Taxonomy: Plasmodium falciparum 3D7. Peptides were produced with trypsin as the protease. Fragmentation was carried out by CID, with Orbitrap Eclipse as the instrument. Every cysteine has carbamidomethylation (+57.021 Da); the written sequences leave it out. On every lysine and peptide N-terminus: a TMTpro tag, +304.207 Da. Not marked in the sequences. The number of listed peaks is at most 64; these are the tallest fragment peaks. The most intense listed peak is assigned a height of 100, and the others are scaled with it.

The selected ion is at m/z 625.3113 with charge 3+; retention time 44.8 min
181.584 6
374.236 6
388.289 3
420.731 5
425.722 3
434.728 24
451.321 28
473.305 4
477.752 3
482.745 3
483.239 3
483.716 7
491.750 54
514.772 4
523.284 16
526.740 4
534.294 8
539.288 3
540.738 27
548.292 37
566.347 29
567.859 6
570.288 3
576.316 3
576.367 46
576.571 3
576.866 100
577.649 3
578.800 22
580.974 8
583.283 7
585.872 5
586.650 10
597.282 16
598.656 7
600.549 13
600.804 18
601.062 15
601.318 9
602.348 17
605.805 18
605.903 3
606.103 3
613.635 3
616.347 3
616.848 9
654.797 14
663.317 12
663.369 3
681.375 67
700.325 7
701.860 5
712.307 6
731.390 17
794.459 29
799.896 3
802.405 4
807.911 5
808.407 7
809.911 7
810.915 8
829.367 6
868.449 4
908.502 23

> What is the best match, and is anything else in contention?
S[+79.9663]VEEHNIDDK
Estimated confidence: 0.99
Other candidates: none

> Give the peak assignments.
b5-H3PO4^2+ = 434.73, y1 = 451.32, b2-H3PO4 = 473.31, b5^2+ = 483.72, b6-H3PO4^2+ = 491.75, y6-NH3^2+ = 514.77, y6^2+ = 523.28, b6^2+ = 540.74, b7-H3PO4^2+ = 548.29, y2 = 566.35, y7-H2O^2+ = 578.80, b7^2+ = 597.28, b3-H3PO4 = 602.35, b8-H3PO4^2+ = 605.81, b8^2+ = 654.80, b9-H3PO4^2+ = 663.32, y3-H2O = 663.37, y3 = 681.38, b3 = 700.33, y9^2+ = 701.86, b9^2+ = 712.31, b4-H3PO4 = 731.39, y4 = 794.46, b4 = 829.37, b5-H3PO4 = 868.45, y5 = 908.50

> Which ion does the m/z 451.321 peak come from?
The identity of the m/z 451.321 peak is y1: the last residue (K), charge 1+.

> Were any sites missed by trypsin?
Missed sites: 0.